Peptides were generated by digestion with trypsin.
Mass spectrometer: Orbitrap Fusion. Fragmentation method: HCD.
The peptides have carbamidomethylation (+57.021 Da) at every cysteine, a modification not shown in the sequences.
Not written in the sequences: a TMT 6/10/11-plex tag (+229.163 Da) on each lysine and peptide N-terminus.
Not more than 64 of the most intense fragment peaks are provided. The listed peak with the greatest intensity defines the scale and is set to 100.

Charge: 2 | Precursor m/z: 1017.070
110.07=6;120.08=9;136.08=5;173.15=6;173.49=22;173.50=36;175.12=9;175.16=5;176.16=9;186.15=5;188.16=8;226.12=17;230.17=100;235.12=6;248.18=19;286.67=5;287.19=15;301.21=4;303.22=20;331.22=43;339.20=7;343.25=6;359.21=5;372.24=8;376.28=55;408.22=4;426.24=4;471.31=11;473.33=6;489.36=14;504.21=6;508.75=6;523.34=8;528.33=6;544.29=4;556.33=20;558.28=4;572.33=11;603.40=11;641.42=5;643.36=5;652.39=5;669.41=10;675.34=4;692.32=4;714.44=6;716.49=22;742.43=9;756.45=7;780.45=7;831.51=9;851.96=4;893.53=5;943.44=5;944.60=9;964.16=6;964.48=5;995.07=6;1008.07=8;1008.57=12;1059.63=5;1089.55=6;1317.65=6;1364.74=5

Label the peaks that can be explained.
mz,ion
376.28,y1
489.36,y2
603.40,y3
716.49,y4
831.51,y5
944.60,y6
1059.63,y7
1364.74,y10
851.96,y13^2+
331.22,b1
556.33,b3
669.41,b4
756.45,b5
1089.55,b8
1317.65,b10
652.39,b4-NH3
303.22,a1
528.33,a3
641.42,a4
1008.07,prec-H2O^2+
339.20,PQI internal
426.24,PQIS internal
230.17,whole tag
1008.57,prec-H2O^2+ M+1

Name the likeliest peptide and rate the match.
TPQISMSDIDLNLK, 99%

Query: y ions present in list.
y1, y2, y3, y4, y5, y6, y7, y10 and y13.

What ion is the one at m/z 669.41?
The identity of the m/z 669.41 peak is b4: the first 4 residues (TPQI), charge 1+.

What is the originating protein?
AHNAK nucleoprotein (AHNAK, A0ABB5UP96), residues 4498 to 4511; number of other genes with the same peptide: 12.